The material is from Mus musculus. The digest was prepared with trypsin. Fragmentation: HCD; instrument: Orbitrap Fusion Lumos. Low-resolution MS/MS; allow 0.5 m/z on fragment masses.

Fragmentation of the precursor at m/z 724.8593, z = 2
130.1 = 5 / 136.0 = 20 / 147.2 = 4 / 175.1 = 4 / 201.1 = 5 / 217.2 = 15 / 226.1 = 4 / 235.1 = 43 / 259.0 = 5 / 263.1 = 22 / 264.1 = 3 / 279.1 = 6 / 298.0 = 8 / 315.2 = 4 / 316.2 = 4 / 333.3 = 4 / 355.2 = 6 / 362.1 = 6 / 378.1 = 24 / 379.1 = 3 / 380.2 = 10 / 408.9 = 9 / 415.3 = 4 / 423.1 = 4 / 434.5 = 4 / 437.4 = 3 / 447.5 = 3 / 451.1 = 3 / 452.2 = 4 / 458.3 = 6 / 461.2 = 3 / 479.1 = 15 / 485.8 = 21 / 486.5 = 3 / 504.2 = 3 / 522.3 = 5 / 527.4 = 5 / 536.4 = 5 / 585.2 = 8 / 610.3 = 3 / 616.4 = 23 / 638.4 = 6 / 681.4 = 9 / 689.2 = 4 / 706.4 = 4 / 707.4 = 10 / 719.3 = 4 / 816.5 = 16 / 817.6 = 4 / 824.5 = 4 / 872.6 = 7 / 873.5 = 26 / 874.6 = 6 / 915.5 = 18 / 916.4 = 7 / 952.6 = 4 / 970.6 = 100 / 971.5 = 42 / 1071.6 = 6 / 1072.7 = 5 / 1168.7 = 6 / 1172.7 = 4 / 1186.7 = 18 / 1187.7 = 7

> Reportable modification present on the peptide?
None to report.

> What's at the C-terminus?
Residue: lysine (K).

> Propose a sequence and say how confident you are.
VYDTPGPCPSVSVK
Conf.: confident, 99%

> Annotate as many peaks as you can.
| m/z | ion |
|---|---|
| 130.1 | y1-NH3 |
| 136.0 | Y immonium |
| 147.2 | y1 |
| 235.1 | a2 |
| 263.1 | b2 |
| 315.2 | y3-H2O |
| 333.3 | y3 |
| 378.1 | b3 |
| 379.1 | b3+i |
| 408.9 | y8²⁺ |
| 415.3 | y4-NH3 |
| 437.4 | y9²⁺ |
| 451.1 | a4 |
| 461.2 | b4-H2O |
| 479.1 | b4 |
| 485.8 | y10²⁺ |
| 536.4 | y11²⁺ |
| 616.4 | y6 |
| 719.3 | y7 |
| 816.5 | y8 |
| 817.6 | y8+i |
| 873.5 | y9 |
| 874.6 | y9+i |
| 952.6 | y10-H2O |
| 970.6 | y10 |
| 971.5 | y10+i |
| 1071.6 | y11 |
| 1168.7 | y12-H2O |
| 1186.7 | y12 |
| 1187.7 | y12+i |